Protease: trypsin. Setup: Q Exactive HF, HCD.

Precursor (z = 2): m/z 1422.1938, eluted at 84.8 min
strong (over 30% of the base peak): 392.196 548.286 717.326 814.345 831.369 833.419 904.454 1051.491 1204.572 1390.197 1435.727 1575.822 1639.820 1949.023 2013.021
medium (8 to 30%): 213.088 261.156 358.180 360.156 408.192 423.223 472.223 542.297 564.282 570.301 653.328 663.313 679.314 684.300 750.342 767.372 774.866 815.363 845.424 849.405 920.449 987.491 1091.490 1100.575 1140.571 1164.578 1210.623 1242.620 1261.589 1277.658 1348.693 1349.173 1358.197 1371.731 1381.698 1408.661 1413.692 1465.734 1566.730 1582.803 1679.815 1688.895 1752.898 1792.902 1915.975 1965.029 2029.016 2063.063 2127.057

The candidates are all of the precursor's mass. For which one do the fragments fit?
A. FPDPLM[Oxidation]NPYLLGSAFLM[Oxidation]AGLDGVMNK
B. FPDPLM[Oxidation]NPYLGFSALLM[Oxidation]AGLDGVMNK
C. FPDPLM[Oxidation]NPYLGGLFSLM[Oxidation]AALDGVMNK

Answer: B (FPDPLM[Oxidation]NPYLGFSALLM[Oxidation]AGLDGVMNK).

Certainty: 95%
Alternative assignments: PFDPLM[Oxidation]NPYLGFSALLM[Oxidation]AGLDGVMNK 5%
Peaks accounted for (top candidate): 213.088 -> int(PD), 261.156 -> y2, 358.180 -> int(PLM[Oxidation]), 360.156 -> b3, 392.196 -> y3, 423.223 -> int(PDPL), 472.223 -> int(PLM[Oxidation]N), 548.286 -> y5, 653.328 -> b6-CH4SO, 663.313 -> y6, 684.300 -> int(PDPLM[Oxidation]N), 717.326 -> b6, 767.372 -> b7-CH4SO, 814.345 -> b7-NH3, 831.369 -> b7, 833.419 -> y8, 904.454 -> y9, 987.491 -> y10-CH4SO, 1051.491 -> y10, 1091.490 -> b9, 1100.575 -> y11-CH4SO, 1140.571 -> b10-CH4SO, 1164.578 -> y11, 1204.572 -> b10, 1210.623 -> y23-CH4SO 2+, 1242.620 -> y23 2+, 1261.589 -> b11, 1277.658 -> y12, 1348.693 -> y13, 1371.731 -> y14-CH4SO, 1390.197 -> prec-CH4SO 2+, 1408.661 -> b12, 1413.692 -> prec-NH3 2+, 1435.727 -> y14, 1566.730 -> b14, 1575.822 -> y16-CH4SO, 1582.803 -> y15, 1639.820 -> y16, 1679.815 -> b15, 1688.895 -> y17-CH4SO, 1752.898 -> y17, 1792.902 -> b16, 1915.975 -> y18, 1949.023 -> y19-CH4SO, 2013.021 -> y19, 2063.063 -> y20-CH4SO, 2127.057 -> y20